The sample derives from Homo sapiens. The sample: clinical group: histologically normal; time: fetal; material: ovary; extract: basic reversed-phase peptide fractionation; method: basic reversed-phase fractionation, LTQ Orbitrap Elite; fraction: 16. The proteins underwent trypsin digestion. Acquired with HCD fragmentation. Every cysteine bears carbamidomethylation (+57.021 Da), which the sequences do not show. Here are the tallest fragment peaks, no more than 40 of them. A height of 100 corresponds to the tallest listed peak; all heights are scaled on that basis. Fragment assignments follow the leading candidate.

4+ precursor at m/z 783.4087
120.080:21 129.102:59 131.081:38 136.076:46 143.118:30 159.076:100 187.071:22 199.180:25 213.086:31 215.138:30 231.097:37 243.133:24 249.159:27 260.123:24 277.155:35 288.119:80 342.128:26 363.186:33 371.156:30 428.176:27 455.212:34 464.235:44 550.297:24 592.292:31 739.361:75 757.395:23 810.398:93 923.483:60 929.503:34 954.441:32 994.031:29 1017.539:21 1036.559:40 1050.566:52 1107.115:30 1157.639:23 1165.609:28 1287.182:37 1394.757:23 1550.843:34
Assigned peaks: 363.186: y3 | 464.235: y4 | 592.292: y5 | 739.361: y6 | 810.398: y7 | 923.483: y8 | 1036.559: y9 | 1165.609: y10 | 1394.757: y12 | 1550.843: y14 | 929.503: y17²⁺ | 994.031: y18²⁺ | 1050.566: y19²⁺ | 1107.115: y20²⁺ | 1157.639: y21²⁺ | 159.076: b2 | 288.119: b3 | 129.102: y1-H2O | 371.156: b4-H2O | 428.176: b5-H2O | 131.081: a2 | 260.123: a3 | 187.071: internal-GE | 213.086: internal-ET-H2O | 215.138: internal-TI | 231.097: internal-ET | 243.133: internal-IE | 120.080: immonium F
Proposed peptide: TGETGIEETILEGHLGVTKELLAFQTSEK
Posterior probability: 0.99
Mods: none
Molecular formula: C137H224N34O49
Calculated mass: 3129.6081 Da
Source protein: Ubiquitin carboxyl-terminal hydrolase 9X (USP9X, Q93008)
Residues: 1417-1445
Organism: Homo sapiens
Observed mass: 3129.606 Da
Stretches of unproven order: T1-G2, T4-E8, G13-L15, G16-V17, T18-K19, S27-K29